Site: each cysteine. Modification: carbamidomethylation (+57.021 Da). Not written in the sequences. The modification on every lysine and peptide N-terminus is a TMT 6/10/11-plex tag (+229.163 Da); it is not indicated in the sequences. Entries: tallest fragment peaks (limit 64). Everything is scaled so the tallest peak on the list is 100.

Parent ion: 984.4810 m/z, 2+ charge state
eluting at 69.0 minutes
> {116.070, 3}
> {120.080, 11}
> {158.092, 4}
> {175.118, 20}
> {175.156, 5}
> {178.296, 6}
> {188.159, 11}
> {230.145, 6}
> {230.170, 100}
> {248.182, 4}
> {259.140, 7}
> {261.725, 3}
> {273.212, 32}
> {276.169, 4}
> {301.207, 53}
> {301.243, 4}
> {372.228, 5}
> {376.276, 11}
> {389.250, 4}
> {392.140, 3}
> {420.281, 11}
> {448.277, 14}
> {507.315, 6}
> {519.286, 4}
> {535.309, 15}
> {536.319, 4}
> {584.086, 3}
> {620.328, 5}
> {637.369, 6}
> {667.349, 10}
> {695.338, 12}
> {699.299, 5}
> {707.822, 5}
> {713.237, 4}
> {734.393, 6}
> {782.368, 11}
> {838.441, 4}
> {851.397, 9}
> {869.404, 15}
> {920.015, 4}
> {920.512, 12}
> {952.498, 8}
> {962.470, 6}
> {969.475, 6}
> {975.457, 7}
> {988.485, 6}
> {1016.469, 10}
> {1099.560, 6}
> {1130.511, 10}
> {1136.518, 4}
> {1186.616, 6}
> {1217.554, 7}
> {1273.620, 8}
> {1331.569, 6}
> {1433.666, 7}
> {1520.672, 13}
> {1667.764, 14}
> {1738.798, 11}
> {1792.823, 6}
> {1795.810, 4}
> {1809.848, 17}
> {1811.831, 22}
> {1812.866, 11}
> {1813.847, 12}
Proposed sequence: AFSCSSFNSNTFLTR
Match confidence: 99%
Mods: only the fixed ones; Molecular formula: C83[13C]4H131N22[15N]O27S; Calculated mass: 1966.9410 Da; Precursor mass error: +3.3 ppm; Intensity explained: 70%; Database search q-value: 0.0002
Ion assignments:
> {116.070, 3} none
> {120.080, 11} imm(F)
> {158.092, 4} y1-NH3
> {175.118, 20} y1
> {175.156, 5} none
> {178.296, 6} none
> {188.159, 11} none
> {230.145, 6} none
> {230.170, 100} intact tag
> {248.182, 4} none
> {259.140, 7} y2-NH3
> {261.725, 3} none
> {273.212, 32} a1
> {276.169, 4} y2
> {301.207, 53} b1
> {301.243, 4} none
> {372.228, 5} y3-NH3
> {376.276, 11} none
> {389.250, 4} y3
> {392.140, 3} none
> {420.281, 11} a2
> {448.277, 14} b2
> {507.315, 6} a3
> {519.286, 4} y4-NH3
> {535.309, 15} b3
> {536.319, 4} y4
> {584.086, 3} none
> {620.328, 5} y5-NH3
> {637.369, 6} y5
> {667.349, 10} a4
> {695.338, 12} b4
> {699.299, 5} none
> {707.822, 5} none
> {713.237, 4} none
> {734.393, 6} y6-NH3
> {782.368, 11} b5
> {838.441, 4} y7
> {851.397, 9} b6-H2O
> {869.404, 15} b6
> {920.015, 4} none
> {920.512, 12} none
> {952.498, 8} y8
> {962.470, 6} none
> {969.475, 6} none
> {975.457, 7} parent-H2O++
> {988.485, 6} none
> {1016.469, 10} b7
> {1099.560, 6} y9
> {1130.511, 10} b8
> {1136.518, 4} none
> {1186.616, 6} none
> {1217.554, 7} b9
> {1273.620, 8} y11
> {1331.569, 6} b10
> {1433.666, 7} y12
> {1520.672, 13} y13
> {1667.764, 14} y14
> {1738.798, 11} none
> {1792.823, 6} none
> {1795.810, 4} none
> {1809.848, 17} none
> {1811.831, 22} none
> {1812.866, 11} none
> {1813.847, 12} none

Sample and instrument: Organisms in this study: Homo sapiens and Mus musculus. Recorded for this sample: method: TMT isobaric labelling, high pH reversed-phase fractionation, nanoLC-MS/MS DDA; fraction: fraction 3. The digest was prepared with trypsin. These are HCD spectra.